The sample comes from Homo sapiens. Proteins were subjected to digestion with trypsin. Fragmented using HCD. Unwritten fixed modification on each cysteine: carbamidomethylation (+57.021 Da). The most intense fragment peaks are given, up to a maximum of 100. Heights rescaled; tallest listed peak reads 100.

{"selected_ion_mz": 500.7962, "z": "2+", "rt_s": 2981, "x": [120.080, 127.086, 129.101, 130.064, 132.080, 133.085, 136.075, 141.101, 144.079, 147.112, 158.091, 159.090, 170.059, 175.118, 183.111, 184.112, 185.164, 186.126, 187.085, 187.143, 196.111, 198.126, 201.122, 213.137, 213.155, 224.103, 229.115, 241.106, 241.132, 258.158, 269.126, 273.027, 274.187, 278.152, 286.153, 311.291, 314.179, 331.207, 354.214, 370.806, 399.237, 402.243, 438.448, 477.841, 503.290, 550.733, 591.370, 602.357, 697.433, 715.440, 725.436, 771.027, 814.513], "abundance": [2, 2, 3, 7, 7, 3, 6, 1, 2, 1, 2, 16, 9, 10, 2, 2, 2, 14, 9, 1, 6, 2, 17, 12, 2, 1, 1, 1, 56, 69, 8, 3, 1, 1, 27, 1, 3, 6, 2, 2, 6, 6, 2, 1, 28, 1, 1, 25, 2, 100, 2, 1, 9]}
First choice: WVLVTAGVR (prob. 99%)
Modifications: none
Monoisotopic mass: 999.5866 Da
Mass error: -8.7 ppm
Protein: Separin (ESPL1, Q14674)
Organism: Homo sapiens
Precursor neutral mass: 999.578 Da
Residues whose order the peaks leave open: none
Marked peaks:
* 158.091 = y1-17
* 159.090 = imm W
* 175.118 = y1
* 183.111 = int(VT-18)
* 201.122 = int(VT)
* 258.158 = a2
* 274.187 = y2
* 286.153 = b2
* 314.179 = y3-17
* 331.207 = y3
* 399.237 = b3
* 402.243 = y4
* 503.290 = y5
* 602.357 = y6
* 697.433 = y7-18
* 715.440 = y7
* 814.513 = y8